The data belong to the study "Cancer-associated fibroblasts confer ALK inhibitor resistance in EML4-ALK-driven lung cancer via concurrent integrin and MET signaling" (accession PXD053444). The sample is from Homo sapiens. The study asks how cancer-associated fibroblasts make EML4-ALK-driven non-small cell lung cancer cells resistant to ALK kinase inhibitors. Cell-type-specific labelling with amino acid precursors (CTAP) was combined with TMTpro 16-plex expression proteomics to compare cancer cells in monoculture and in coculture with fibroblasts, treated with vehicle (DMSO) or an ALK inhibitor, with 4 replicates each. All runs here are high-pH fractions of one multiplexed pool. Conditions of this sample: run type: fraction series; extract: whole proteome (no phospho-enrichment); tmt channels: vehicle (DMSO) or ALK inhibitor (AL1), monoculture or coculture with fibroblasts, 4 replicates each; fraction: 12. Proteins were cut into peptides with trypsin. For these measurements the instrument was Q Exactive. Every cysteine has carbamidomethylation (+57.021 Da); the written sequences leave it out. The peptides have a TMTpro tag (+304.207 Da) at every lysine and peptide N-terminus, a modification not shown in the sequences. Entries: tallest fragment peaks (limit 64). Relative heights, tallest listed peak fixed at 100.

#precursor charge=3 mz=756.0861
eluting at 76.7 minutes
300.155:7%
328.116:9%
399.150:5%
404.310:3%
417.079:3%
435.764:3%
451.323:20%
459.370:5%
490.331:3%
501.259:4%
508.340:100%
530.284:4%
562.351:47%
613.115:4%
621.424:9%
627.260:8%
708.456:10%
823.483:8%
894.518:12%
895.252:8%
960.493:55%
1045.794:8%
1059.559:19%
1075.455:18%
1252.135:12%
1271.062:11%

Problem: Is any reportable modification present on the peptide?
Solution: No, none to report.

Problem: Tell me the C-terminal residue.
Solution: Lysine, i.e. K.

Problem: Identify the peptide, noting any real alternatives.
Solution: GTVPDDAVEALADSLGK (confident, 99%)

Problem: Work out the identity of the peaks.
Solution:
* 300.155 = internal AVE
* 328.116 = internal PDD
* 399.150 = internal PDDA
* 451.323 = y1
* 490.331 = y2-H2O
* 508.340 = y2
* 562.351 = b3
* 621.424 = y3
* 627.260 = internal PDDAVE
* 708.456 = y4
* 823.483 = y5
* 894.518 = y6
* 960.493 = b7
* 1059.559 = b8

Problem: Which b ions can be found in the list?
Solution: b3, b7 and b8.

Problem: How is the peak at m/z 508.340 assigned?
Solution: The ion y2 accounts for m/z 508.340: the last 2 residues (GK), charge 1+.

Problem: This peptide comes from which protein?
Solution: Calpastatin (CAST, P20810), residues 427 to 443.